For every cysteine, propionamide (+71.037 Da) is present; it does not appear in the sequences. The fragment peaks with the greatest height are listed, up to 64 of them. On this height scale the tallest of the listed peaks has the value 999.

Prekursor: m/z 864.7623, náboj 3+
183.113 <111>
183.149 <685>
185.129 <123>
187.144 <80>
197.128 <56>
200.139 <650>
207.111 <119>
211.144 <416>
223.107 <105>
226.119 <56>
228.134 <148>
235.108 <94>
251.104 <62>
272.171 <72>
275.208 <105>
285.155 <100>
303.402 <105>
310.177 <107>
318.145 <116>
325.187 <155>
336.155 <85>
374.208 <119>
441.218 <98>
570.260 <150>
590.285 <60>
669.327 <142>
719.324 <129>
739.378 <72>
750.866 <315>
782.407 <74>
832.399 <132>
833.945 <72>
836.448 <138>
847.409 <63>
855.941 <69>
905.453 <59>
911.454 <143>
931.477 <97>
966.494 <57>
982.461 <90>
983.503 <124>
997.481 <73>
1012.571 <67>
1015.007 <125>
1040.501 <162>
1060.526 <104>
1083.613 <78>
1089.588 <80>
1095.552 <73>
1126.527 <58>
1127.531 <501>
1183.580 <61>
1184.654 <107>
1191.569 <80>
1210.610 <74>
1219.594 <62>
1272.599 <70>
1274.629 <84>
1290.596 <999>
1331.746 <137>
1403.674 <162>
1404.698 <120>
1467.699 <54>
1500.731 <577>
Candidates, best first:
1. AYTIDPSNPM(ox)VLNHLANHFFFK	low
Annotated peaks:
183.113 <111> (unassigned)
183.149 <685> (unassigned)
185.129 <123> (unassigned)
187.144 <80> (unassigned)
197.128 <56> (unassigned)
200.139 <650> (unassigned)
207.111 <119> (a2+)
211.144 <416> (unassigned)
223.107 <105> (unassigned)
226.119 <56> (unassigned)
228.134 <148> (unassigned)
235.108 <94> (b2+)
251.104 <62> (unassigned)
272.171 <72> (unassigned)
275.208 <105> (unassigned)
285.155 <100> (unassigned)
303.402 <105> (unassigned)
310.177 <107> (unassigned)
318.145 <116> (b3-H2O+)
325.187 <155> (unassigned)
336.155 <85> (b3+)
374.208 <119> (unassigned)
441.218 <98> (unassigned)
570.260 <150> (unassigned)
590.285 <60> (unassigned)
669.327 <142> (unassigned)
719.324 <129> (unassigned)
739.378 <72> (unassigned)
750.866 <315> (unassigned)
782.407 <74> (unassigned)
832.399 <132> (unassigned)
833.945 <72> (unassigned)
836.448 <138> (unassigned)
847.409 <63> (unassigned)
855.941 <69> (unassigned)
905.453 <59> (unassigned)
911.454 <143> (unassigned)
931.477 <97> (unassigned)
966.494 <57> (unassigned)
982.461 <90> (unassigned)
983.503 <124> (unassigned)
997.481 <73> (unassigned)
1012.571 <67> (unassigned)
1015.007 <125> (y17++)
1040.501 <162> (unassigned)
1060.526 <104> (unassigned)
1083.613 <78> (unassigned)
1089.588 <80> (unassigned)
1095.552 <73> (unassigned)
1126.527 <58> (unassigned)
1127.531 <501> (unassigned)
1183.580 <61> (unassigned)
1184.654 <107> (unassigned)
1191.569 <80> (unassigned)
1210.610 <74> (unassigned)
1219.594 <62> (unassigned)
1272.599 <70> (unassigned)
1274.629 <84> (unassigned)
1290.596 <999> (unassigned)
1331.746 <137> (unassigned)
1403.674 <162> (unassigned)
1404.698 <120> (unassigned)
1467.699 <54> (unassigned)
1500.731 <577> (unassigned)

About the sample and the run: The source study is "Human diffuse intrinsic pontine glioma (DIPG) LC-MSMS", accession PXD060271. Species of origin: Homo sapiens. Proteins were proteolysed with trypsin. MS instrument: Q Exactive HF | fragmentation: HCD.